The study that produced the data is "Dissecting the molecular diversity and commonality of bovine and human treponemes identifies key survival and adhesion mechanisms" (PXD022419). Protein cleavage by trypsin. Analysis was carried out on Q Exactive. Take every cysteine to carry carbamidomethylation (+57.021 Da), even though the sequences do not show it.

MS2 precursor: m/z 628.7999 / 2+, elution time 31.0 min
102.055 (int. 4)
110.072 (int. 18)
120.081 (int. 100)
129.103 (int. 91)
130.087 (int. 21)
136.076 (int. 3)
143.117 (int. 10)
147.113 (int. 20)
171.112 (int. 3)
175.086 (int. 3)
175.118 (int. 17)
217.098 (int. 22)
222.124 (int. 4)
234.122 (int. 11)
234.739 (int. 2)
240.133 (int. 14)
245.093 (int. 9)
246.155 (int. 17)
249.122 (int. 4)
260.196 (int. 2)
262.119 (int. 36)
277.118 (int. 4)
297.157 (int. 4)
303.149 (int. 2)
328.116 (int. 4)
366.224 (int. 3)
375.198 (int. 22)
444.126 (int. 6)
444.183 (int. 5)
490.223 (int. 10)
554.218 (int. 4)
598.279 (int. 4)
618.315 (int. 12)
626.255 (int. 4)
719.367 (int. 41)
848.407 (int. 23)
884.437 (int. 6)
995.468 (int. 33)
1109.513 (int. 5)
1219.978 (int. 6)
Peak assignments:
y1+ +R 175.118
y2+ +A 246.155
y3+ +E 375.198
y4+ +D 490.223
y5+ +K 618.315
y6+ +T 719.367
y7+ +E 848.407
y8+ +F 995.468
y9+ +N 1109.513
b2+ +FN 262.119
b2-NH3+ 245.093
a2+ 234.122
int. FE-CO 249.122
int. FE 277.118
immonium E 102.055
immonium F 120.081
Proposed peptides:
* FNFETKDEAR (very high)
Mods: none | Elemental formula: C55H81N15O19 | Monoisotopic mass: 1255.5833 Da | Explained intensity: 57% | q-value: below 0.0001 | Order taken from the database: none